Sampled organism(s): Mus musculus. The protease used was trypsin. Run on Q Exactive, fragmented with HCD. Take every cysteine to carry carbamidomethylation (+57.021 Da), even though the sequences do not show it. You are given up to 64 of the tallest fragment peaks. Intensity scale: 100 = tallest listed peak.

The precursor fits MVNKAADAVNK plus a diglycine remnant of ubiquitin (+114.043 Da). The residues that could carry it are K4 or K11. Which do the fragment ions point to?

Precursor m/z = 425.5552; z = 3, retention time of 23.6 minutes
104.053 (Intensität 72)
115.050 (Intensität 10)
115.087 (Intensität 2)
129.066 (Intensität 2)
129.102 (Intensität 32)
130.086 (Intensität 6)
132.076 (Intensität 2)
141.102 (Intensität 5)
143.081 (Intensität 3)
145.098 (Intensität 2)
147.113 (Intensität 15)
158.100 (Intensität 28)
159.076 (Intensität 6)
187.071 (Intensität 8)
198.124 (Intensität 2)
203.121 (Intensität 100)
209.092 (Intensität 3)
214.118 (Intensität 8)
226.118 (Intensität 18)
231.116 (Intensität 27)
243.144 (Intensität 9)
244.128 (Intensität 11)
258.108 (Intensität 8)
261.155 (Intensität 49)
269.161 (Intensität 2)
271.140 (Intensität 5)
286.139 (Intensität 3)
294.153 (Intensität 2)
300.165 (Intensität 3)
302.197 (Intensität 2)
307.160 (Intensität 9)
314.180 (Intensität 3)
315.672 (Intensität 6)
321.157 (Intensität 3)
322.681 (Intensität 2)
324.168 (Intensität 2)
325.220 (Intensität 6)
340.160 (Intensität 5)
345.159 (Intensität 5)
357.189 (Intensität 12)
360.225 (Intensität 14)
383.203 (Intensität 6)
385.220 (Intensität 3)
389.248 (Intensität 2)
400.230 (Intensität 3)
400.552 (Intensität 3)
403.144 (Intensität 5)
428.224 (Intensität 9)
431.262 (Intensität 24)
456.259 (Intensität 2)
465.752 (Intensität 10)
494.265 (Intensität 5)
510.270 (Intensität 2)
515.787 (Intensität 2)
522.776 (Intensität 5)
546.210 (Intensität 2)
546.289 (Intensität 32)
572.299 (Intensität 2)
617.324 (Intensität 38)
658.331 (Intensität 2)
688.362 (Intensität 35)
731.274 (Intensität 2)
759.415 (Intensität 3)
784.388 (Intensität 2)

For y5 at 546.289, y6 at 617.324 and y7 at 688.362, K4 gives a match and placement on K11 gives none. MVNK[GG]AADAVNK, modified at K4.

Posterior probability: 99%
Peak annotations: 147.113 is y1, 261.155 is y2, 360.225 is y3, 431.262 is y4, 546.289 is y5, 617.324 is y6, 688.362 is y7, 465.752 is y8++, 522.776 is y9++, 231.116 is b2, 345.159 is b3, 294.153 is b4++, 658.331 is b5, 129.102 is y1-H2O, 130.086 is y1-NH3, 243.144 is y2-H2O, 244.128 is y2-NH3, 300.165 is y6-H2O++, 321.157 is b5-NH3++, 203.121 is a2, 115.087 is int(AA-CO), 143.081 is int(AA), 159.076 is int(AD-CO), 187.071 is int(AD), 214.118 is int(VN), 258.108 is int(AAD), 286.139 is int(DAV), 314.180 is int(K[GG]A), 357.189 is int(NK[GG]), 385.220 is int(K[GG]AA), 428.224 is int(NK[GG]A), 456.259 is int(VNK[GG]), 104.053 is imm M